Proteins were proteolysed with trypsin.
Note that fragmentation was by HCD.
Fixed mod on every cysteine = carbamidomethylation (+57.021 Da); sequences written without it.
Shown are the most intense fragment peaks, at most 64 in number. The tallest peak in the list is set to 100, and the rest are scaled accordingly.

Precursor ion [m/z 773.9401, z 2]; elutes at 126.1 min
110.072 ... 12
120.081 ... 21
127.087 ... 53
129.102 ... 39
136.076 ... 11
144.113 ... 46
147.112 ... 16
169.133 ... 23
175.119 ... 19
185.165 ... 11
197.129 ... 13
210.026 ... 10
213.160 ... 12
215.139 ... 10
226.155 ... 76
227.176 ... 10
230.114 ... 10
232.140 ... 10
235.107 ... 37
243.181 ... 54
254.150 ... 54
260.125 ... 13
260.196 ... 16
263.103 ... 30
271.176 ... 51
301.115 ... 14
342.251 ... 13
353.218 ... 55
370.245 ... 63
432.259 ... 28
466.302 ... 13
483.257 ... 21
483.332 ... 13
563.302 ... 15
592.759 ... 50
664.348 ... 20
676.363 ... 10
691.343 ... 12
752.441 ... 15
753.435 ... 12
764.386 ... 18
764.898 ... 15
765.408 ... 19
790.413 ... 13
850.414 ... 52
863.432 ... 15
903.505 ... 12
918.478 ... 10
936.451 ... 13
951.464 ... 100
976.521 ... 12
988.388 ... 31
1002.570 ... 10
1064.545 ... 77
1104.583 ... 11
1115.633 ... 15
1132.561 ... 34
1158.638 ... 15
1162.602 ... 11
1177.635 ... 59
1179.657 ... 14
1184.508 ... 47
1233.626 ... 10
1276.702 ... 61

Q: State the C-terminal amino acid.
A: Lysine (K)

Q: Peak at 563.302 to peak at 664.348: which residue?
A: Between the peaks lies a gap of 101.046, matching threonine (T), for which the residue mass is 101.048.

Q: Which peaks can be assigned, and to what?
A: 147.11 = y1+ +K; 260.20 = y2+ +L; 563.30 = y5+ +STD; 664.35 = y6+ +T; 850.41 = y8+ +GE; 951.46 = y9+ +T; 1064.55 = y10+ +L; 1177.64 = y11+ +L; 1276.70 = y12+ +V; 271.18 = b2+ +[Carbamyl]-KV; 370.25 = b3+ +V; 483.33 = b4+ +L; 129.10 = y1-H2O+; 254.15 = b2-NH3+; 353.22 = b3-NH3+; 466.30 = b4-NH3+; 144.11 = a1+; 243.18 = a2+; 342.25 = a3+; 185.17 = internal-VL-CO; 197.13 = internal-LT-H2O; 213.16 = internal-VL; 215.14 = internal-LT; 227.18 = internal-LL

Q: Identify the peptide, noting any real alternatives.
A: [Carbamyl]-KVVLLTGETSTDLK
How sure: probable